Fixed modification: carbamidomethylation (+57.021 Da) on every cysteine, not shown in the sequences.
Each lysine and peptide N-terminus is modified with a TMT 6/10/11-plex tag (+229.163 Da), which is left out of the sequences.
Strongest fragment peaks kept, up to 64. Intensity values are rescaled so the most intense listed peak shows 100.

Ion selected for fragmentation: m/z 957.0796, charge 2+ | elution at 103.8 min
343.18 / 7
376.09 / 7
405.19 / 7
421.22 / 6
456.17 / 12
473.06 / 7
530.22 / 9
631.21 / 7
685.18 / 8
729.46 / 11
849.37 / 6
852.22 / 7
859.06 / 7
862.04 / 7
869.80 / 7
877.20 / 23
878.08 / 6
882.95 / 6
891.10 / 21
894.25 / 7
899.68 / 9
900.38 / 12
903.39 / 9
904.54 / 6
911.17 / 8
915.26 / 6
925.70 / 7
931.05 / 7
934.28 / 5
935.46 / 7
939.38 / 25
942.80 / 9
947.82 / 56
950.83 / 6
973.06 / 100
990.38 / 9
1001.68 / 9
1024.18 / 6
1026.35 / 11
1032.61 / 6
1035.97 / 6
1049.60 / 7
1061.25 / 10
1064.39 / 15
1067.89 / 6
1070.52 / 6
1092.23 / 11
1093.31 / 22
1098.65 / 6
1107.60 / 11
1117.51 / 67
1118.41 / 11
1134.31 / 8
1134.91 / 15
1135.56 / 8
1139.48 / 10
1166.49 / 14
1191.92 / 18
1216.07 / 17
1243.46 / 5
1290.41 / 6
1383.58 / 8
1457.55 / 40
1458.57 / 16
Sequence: LLPGIEVLW[Dioxidation]TGPK
Probability: 0.90
Lower-ranked matches: nothing close
Elemental formula: C85[13C]8H151N17[15N]2O23
Calculated mass: 1912.1439 Da
Error: +0.4 ppm
Matched intensity: 26%
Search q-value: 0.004
Source protein: Protein O-GlcNAcase (Oga, Q9EQQ9)
Residues: 241-253
Organism: Mus musculus
Neutral mass: 1912.145 Da
Order not fixed by the main ion series: P3-E6, V7-L8
What each peak is:
343.18 / 7 b1
376.09 / 7 y1
405.19 / 7 ?
421.22 / 6 ?
456.17 / 12 b2
473.06 / 7 y2
530.22 / 9 y3
631.21 / 7 y4
685.18 / 8 ?
729.46 / 11 y11(2+)
849.37 / 6 y5
852.22 / 7 b6
859.06 / 7 ?
862.04 / 7 ?
869.80 / 7 ?
877.20 / 23 ?
878.08 / 6 ?
882.95 / 6 ?
891.10 / 21 ?
894.25 / 7 ?
899.68 / 9 ?
900.38 / 12 ?
903.39 / 9 ?
904.54 / 6 ?
911.17 / 8 ?
915.26 / 6 ?
925.70 / 7 ?
931.05 / 7 ?
934.28 / 5 ?
935.46 / 7 ?
939.38 / 25 ?
942.80 / 9 ?
947.82 / 56 precursor-H2O(2+)
950.83 / 6 ?
973.06 / 100 ?
990.38 / 9 ?
1001.68 / 9 ?
1024.18 / 6 ?
1026.35 / 11 ?
1032.61 / 6 ?
1035.97 / 6 ?
1049.60 / 7 ?
1061.25 / 10 y7
1064.39 / 15 b8
1067.89 / 6 ?
1070.52 / 6 ?
1092.23 / 11 ?
1093.31 / 22 ?
1098.65 / 6 ?
1107.60 / 11 ?
1117.51 / 67 ?
1118.41 / 11 ?
1134.31 / 8 ?
1134.91 / 15 ?
1135.56 / 8 ?
1139.48 / 10 ?
1166.49 / 14 ?
1191.92 / 18 ?
1216.07 / 17 ?
1243.46 / 5 ?
1290.41 / 6 ?
1383.58 / 8 b10
1457.55 / 40 y11
1458.57 / 16 y11 13C

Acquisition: In terms of species, the sample is from Mus musculus. The protease here was trypsin. These are CID spectra. Fragment m/z values are accurate only to about 0.5.